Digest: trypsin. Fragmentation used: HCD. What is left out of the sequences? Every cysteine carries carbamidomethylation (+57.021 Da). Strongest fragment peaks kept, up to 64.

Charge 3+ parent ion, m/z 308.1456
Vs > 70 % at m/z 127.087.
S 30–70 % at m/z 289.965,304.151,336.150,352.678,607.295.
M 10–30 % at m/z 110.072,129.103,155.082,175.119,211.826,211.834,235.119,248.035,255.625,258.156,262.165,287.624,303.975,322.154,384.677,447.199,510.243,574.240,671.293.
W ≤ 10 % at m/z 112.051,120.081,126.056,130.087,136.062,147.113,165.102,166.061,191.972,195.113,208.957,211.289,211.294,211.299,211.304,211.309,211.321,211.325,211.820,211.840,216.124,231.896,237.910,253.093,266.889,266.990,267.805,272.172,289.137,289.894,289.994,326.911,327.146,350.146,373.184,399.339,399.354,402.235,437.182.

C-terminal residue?
The residue is arginine (R).

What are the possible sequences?
  GPPPHDM(ox)R [0.99]

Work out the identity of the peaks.
a2 127.09; y5(2+) 336.15; y6-CH4SO(2+) 352.68; y5-CH4SO 607.30; y5-CH4SO(2+) 304.15; y6(2+) 384.68; y4(2+) 287.62; y5 671.29; y4-CH4SO(2+) 255.63; b2 155.08; y2-CH4SO 258.16; y2 322.15; imm H 110.07; y4 574.24; y4-CH4SO 510.24; int(PPHD) 447.20; y1 175.12; y3-CH4SO 373.18; y3 437.18; int(PHD) 350.15; y5-H2O(2+) 327.15; y7(3+) 289.14